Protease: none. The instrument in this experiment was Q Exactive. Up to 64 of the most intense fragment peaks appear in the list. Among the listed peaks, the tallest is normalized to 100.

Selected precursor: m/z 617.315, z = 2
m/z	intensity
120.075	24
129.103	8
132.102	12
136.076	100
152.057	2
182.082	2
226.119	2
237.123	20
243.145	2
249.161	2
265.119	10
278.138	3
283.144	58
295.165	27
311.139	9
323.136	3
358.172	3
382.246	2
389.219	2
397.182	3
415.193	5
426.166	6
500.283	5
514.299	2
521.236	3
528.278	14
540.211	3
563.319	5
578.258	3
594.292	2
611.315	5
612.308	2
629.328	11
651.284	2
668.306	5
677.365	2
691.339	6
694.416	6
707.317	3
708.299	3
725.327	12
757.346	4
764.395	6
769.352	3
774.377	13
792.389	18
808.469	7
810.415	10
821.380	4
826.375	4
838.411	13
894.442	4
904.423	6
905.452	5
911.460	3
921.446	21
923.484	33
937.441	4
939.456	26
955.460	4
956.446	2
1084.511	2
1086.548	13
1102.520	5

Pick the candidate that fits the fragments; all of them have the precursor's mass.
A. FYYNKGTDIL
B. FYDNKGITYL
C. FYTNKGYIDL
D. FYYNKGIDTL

B.

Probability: 0.99
Fragment annotation: 132.10 = y1, 136.08 = Y immonium, 237.12 = internal TY-CO, 243.15 = internal NK, 265.12 = internal TY, 283.14 = a2, 295.17 = y2, 311.14 = b2, 358.17 = internal DNK, 415.19 = internal DNKG, 426.17 = b3, 521.24 = internal YDNK, 540.21 = b4, 651.28 = b5-NH3, 668.31 = b5, 694.42 = y6, 707.32 = b6-H2O, 708.30 = b6-NH3, 725.33 = b6, 810.42 = a7, 821.38 = b7-NH3, 838.41 = b7, 911.46 = a8, 921.45 = b8-H2O, 923.48 = y8, 939.46 = b8, 1084.51 = b9-H2O, 1086.55 = y9, 1102.52 = b9